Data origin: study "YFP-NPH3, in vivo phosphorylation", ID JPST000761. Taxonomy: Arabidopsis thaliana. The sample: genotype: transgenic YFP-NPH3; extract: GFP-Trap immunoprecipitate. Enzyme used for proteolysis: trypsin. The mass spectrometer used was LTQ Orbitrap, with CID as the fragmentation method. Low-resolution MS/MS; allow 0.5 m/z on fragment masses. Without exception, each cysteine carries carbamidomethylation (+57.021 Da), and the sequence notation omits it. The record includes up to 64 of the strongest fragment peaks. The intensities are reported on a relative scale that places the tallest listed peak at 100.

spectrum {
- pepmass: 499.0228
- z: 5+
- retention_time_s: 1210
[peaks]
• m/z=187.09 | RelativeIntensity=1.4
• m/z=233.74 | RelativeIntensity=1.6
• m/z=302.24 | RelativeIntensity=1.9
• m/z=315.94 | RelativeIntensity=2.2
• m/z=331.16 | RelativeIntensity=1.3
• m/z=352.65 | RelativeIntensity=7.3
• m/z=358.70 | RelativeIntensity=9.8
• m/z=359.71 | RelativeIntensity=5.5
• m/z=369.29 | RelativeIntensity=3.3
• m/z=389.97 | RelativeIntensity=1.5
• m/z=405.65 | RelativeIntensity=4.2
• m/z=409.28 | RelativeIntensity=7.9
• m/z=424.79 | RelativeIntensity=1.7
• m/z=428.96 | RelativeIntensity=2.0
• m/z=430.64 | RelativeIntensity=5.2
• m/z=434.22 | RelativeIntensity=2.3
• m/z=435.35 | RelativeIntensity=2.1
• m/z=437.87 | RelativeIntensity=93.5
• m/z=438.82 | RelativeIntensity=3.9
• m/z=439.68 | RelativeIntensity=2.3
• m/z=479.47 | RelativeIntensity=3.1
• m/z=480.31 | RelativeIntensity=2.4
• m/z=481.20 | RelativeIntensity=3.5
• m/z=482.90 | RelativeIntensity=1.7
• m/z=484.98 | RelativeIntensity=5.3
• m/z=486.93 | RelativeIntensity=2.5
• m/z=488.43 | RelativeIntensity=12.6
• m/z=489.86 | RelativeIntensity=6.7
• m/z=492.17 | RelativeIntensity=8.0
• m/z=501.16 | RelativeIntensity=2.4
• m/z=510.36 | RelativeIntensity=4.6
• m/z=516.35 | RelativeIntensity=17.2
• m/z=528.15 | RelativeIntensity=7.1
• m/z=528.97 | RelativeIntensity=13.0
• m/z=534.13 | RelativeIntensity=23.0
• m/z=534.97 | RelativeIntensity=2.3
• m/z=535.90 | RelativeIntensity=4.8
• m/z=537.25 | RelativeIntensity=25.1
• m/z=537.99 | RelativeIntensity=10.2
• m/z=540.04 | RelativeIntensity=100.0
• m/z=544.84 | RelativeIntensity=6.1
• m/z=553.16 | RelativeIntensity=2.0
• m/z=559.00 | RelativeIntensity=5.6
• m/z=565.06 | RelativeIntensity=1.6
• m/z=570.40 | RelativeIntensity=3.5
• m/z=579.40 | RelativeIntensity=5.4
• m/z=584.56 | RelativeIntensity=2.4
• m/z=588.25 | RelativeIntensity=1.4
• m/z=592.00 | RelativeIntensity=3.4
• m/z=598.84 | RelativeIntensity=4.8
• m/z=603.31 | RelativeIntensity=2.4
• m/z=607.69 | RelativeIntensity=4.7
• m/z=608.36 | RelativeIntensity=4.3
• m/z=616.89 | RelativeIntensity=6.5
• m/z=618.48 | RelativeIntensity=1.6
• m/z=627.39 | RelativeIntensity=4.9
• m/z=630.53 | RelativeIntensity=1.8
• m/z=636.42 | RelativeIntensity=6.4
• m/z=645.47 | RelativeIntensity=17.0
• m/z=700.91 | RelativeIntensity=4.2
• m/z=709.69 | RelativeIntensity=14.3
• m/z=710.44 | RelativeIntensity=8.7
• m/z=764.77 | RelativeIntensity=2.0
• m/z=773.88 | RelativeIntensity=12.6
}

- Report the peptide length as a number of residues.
  It contains 24 residues.

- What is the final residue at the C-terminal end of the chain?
  R, arginine.

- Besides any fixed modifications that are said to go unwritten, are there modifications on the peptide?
  Yes. Present: oxidation on M1.

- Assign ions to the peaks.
  y3	369.29
y5	603.31
y8++	437.87
y10++	537.25
b12++	616.89
b13++	645.47
b14++	709.69
b15++	773.88

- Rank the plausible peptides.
  M(ox)SGQESHDISSGGEQAGVDHPPPR - 98%

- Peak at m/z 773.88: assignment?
  Ion b15++ is the peak at m/z 773.88: the first 15 residues (MSGQESHDISSGGEQ), charge 2+.

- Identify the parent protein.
  Root phototropism protein 3 (RPT3, Q9FMF5), residues 713 to 736 (shared; other genes: 2).